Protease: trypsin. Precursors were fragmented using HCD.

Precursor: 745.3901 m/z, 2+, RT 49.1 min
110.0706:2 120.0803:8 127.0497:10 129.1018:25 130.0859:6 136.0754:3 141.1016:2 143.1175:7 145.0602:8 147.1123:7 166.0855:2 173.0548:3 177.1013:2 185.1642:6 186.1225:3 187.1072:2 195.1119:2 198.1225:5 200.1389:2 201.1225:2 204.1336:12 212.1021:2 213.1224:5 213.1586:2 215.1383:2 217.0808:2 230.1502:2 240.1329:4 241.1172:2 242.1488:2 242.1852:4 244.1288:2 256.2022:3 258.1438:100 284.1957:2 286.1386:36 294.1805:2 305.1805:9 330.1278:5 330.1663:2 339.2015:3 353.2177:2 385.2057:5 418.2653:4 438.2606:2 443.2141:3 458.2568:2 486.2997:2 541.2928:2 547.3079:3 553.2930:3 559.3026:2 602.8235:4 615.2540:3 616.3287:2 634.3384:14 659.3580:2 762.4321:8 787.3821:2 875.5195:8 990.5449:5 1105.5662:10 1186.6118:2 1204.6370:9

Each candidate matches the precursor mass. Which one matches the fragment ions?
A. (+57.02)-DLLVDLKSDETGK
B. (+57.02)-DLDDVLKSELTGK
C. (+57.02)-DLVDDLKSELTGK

Answer: C
b and y ion matches: 8 for A, 15 for B and 19 for C.

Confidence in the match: 85%
Fragment matches: 258.1438 [a2], 286.1386 [b2], 129.1018 [y1-H2O], 634.3384 [y6], 204.1336 [y2], 1105.5662 [y10], 1204.6370 [y11], 305.1805 [y3], 762.4321 [y7], 875.5195 [y8], 145.0602 [a1], 147.1123 [y1], 185.1642 [LV-CO internal], 130.0859 [y1-NH3], 330.1278 [VDD internal], 385.2057 [b3], 990.5449 [y9], 242.1852 [LK internal], 418.2653 [y4], 602.8235 [y11++], 553.2930 [y10++], 615.2540 [b5], 186.1225 [y2-H2O], 547.3079 [y5], 173.0548 [b1], 443.2141 [LVDD internal], 213.1586 [LV internal], 458.2568 [LKSE internal], 215.1383 [LT internal], 187.1072 [y2-NH3], 330.1663 [SEL internal], 616.3287 [y6-H2O], 438.2606 [y8++], 217.0808 [SE internal], 659.3580 [y12++], 1186.6118 [y11-H2O]